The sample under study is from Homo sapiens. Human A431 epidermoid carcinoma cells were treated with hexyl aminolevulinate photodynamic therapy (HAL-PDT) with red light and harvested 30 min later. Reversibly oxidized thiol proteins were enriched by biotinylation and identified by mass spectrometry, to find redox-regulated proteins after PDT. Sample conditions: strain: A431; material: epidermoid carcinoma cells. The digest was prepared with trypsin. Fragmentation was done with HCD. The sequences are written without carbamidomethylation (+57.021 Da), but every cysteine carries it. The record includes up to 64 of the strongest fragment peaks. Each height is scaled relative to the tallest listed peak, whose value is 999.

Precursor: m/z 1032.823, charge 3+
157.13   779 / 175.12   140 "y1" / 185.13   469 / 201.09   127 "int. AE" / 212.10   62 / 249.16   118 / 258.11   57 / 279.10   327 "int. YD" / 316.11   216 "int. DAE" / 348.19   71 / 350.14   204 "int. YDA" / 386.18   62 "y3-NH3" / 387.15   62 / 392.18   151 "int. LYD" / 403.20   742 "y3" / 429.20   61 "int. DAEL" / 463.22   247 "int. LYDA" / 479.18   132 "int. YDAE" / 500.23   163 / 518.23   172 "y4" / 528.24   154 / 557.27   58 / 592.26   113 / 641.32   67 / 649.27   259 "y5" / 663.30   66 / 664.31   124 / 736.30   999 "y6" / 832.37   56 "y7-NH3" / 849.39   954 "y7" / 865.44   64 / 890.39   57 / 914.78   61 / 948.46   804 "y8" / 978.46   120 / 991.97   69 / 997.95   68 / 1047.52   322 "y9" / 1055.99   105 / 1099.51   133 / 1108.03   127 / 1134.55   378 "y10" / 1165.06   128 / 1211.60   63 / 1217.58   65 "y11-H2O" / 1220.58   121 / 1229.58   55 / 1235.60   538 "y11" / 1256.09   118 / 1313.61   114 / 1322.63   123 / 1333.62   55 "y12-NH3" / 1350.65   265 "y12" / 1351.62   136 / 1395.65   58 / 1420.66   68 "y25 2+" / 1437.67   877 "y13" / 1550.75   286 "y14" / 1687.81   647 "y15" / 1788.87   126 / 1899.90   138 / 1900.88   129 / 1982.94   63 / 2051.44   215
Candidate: (ac)-TLYDAELSQMQSHISDTSVVLSMDNNR
Assignment confidence: 0.90
Chemical formula: C128H206N36O49S2
Explained intensity: 66%
Bonds covered: 15 of 26
From protein: Keratin, type II cytoskeletal 3 (KRT3, P12035)
Observed mass: 3095.447 Da
Order not shown by the fragments: T1-L2, Y3-S12